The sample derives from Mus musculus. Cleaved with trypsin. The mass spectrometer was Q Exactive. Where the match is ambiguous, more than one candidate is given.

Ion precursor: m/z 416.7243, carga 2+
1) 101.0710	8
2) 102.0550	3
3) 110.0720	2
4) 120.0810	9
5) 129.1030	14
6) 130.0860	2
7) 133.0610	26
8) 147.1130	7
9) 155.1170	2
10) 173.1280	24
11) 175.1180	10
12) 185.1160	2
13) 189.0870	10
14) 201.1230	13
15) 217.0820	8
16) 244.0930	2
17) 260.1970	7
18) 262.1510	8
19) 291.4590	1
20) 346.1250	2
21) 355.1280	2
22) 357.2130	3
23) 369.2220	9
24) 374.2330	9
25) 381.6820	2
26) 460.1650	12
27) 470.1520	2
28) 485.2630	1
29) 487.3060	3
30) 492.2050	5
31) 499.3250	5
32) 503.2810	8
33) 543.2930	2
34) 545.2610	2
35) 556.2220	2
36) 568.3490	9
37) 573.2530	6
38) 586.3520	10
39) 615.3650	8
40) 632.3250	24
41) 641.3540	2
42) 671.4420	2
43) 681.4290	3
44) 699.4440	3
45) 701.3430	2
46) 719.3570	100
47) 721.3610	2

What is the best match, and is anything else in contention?
ISEENIK (prob. 99%)

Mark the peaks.
imm(E) 102.0550; y1-H2O 129.1030; y1-NH3 130.0860; y1 147.1130; a2 173.1280; internal SE-CO 189.0870; b2 201.1230; internal SE 217.0820; internal EN 244.0930; y2 260.1970; internal SEE 346.1250; y3-NH3 357.2130; internal SEEN 460.1650; y4 503.2810; b5-NH3 556.2220; b5 573.2530; y5 632.3250; y6-H2O 701.3430; y6 719.3570

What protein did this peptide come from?
AP-2 complex subunit mu (Ap2m1, P84091), residues 96 to 102; the same sequence is also encoded elsewhere (other genes: 1).

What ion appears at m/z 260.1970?
Ion y2 is the peak at m/z 260.1970: the last 2 residues (IK), charge 1+.

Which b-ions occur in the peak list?
b2 and b5.